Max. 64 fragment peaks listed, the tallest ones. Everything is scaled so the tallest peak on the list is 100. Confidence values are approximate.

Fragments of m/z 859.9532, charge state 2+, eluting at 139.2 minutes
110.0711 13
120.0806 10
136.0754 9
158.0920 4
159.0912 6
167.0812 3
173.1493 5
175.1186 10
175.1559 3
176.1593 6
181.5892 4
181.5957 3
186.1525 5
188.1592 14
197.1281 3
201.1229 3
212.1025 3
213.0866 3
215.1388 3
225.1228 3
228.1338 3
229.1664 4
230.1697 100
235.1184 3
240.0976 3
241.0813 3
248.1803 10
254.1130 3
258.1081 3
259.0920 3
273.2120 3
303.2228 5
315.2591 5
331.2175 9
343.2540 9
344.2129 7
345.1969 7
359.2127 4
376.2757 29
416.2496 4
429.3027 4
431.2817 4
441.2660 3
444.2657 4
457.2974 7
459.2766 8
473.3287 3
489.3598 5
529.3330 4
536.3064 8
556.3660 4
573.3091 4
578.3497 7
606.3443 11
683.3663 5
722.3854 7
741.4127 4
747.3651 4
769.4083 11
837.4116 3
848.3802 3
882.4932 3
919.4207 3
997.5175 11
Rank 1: (tmt)-TQFYIDWC(cam)K(tmt)
Estimated confidence: very high, 99%
PTMs: a TMT 6/10/11-plex tag on the N-terminus, carbamidomethylation on C8 and a TMT 6/10/11-plex tag on K9
Molecular formula: C75[13C]8H121N15[15N]2O20S
Calculated mass: 1717.8904 Da
Share of listed intensity explained: 54%
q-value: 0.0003
Order taken from the database: none
Interpreted peaks:
- intact tag, 230.1697
- y1, 376.2757
- b4, 769.4083
- b6, 997.5175
- b3, 606.3443
- Imm-F, 120.0806
- b1, 331.2175
- Imm-Y, 136.0754
- b2, 459.2766
- y2, 536.3064
- a3, 578.3497
- y3, 722.3854
- Imm-W, 159.0912
- a1, 303.2228
- a2, 431.2817
- a4, 741.4127
- b2-H2O, 441.2660
- y4, 837.4116
- b5, 882.4932

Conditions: Taxonomy: Sus scrofa domesticus. The sample: material: lung tissue; tmt mix: control and hydrogen sulfide inhalation lung samples; fraction: fraction 4. Cleaved with trypsin. Tandem mass spectra were obtained on Orbitrap Fusion Lumos by means of HCD fragmentation.